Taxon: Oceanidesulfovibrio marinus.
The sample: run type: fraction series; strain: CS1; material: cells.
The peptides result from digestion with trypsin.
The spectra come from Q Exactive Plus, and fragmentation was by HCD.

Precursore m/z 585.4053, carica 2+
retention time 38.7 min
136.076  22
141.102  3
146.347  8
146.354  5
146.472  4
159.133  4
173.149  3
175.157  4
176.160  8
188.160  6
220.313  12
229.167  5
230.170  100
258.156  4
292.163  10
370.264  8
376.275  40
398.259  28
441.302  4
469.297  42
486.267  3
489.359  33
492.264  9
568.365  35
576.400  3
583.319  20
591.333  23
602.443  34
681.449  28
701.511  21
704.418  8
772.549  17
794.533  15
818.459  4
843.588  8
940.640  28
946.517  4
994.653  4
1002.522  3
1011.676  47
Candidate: [TMT6plex]-PAAVILK[TMT6plex]
Estimated confidence: favoured, 75%
Other candidates: [TMT6plex]-PAAVLLK[TMT6plex], outside chance, 20%
Observed mass: 1168.796 Da
Annotated peaks for the leading candidate:
y1	376.275
y2	489.359
y3	602.443
y4	701.511
y5	772.549
y6	843.588
b2	398.259
b3	469.297
b4	568.365
b5	681.449
b6	794.533
a2	370.264
a3	441.302
p-H2O²⁺	576.400
intact tag	230.170